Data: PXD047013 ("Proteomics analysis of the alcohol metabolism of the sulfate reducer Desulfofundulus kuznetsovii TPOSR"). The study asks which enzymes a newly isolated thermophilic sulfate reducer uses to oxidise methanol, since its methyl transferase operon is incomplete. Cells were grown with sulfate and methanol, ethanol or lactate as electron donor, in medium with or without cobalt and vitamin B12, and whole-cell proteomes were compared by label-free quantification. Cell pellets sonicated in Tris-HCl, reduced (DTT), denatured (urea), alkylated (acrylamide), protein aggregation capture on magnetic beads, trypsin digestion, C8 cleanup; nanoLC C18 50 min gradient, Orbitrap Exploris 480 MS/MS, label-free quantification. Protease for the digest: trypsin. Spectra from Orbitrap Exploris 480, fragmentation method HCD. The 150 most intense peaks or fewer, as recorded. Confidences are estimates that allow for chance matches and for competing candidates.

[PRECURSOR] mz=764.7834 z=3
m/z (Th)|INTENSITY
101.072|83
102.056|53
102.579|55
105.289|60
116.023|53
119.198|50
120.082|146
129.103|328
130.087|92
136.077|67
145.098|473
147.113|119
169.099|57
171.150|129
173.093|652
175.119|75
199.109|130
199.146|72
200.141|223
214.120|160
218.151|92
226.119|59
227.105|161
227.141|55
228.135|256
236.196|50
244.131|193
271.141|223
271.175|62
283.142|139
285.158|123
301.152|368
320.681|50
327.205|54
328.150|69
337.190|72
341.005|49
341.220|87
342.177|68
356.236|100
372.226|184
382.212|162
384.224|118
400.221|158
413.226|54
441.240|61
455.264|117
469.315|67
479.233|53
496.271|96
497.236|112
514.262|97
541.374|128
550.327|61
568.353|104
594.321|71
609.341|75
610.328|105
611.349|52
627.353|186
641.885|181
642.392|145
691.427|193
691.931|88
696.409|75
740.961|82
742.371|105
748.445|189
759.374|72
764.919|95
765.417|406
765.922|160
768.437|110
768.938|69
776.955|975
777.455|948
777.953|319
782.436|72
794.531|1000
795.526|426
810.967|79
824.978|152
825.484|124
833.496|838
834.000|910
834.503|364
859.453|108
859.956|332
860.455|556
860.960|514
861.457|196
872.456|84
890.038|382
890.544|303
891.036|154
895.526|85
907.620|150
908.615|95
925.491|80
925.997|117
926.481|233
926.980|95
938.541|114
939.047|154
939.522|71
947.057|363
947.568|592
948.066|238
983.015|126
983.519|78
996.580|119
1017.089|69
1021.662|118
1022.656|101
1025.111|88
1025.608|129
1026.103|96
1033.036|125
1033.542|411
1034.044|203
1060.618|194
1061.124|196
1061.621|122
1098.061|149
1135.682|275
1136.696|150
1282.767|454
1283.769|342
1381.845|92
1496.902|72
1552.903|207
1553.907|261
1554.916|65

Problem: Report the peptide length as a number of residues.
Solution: 22 residues.

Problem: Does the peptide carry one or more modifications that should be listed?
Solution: No reportable modification.

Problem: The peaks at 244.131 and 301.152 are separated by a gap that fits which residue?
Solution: gap=57.021; residue=glycine (G); residue mass=57.021

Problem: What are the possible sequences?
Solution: TAAGVNLLGNVFNNIPRPLLAK
Reliability: very high, 99%

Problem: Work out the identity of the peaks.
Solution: y1 at 147.113; y2 at 218.151; y5 at 541.374; y7 at 794.531; y8 at 907.620; y9 at 1021.662; y10(2+) at 568.353; y11 at 1282.767; y11(2+) at 641.885; y12 at 1381.845; y12(2+) at 691.427; y13(2+) at 748.445; y14 at 1552.903; y14(2+) at 776.955; y15(2+) at 833.496; y16(2+) at 890.038; y17(2+) at 947.057; y19(2+) at 1025.111; y20(2+) at 1060.618; b2 at 173.093; b3 at 244.131; b4 at 301.152; b5 at 400.221; b6 at 514.262; b7 at 627.353; y1-H2O at 129.103; y1-NH3 at 130.087; y2-H2O at 200.141; y14-NH3(2+) at 768.437; y15-NH3(2+) at 824.978; y17-NH3(2+) at 938.541; b3-H2O at 226.119; b4-H2O at 283.142; b5-H2O at 382.212; b6-NH3 at 497.236; b7-H2O at 609.341; b7-NH3 at 610.328; a2 at 145.098; a5 at 372.226; int VN at 214.120; int NL at 228.135; int GVN at 271.141; int LGN at 285.158; int VNL at 327.205; int NLL at 341.220; int NNI at 342.177; int GVNL at 384.224; immonium F at 120.082; y11(2+) iso1 at 642.392; y12(2+) iso1 at 691.931; y14-NH3(2+) iso1 at 768.938; y14(2+) iso1 at 777.455; y14(2+) iso2 at 777.953; y15-NH3(2+) iso1 at 825.484; y15(2+) iso1 at 834.000; y15(2+) iso2 at 834.503; y16(2+) iso1 at 890.544; y17-NH3(2+) iso1 at 939.047; y9 iso1 at 1022.656; y19(2+) iso1 at 1025.608; y19(2+) iso2 at 1026.103; y20(2+) iso1 at 1061.124; y20(2+) iso2 at 1061.621; y11 iso1 at 1283.769; y14 iso1 at 1553.907; y14 iso2 at 1554.916

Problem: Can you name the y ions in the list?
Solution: y1, y2, y5, y7, y8, y9, y10, y11, y12, y13, y14, y15, y16, y17, y19 and y20.

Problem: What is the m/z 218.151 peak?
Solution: mz=218.151; ion=y2; description=the last 2 residues (AK), charge 1+

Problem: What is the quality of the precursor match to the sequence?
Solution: Computed m/z 764.7777, giving +7.4 ppm error.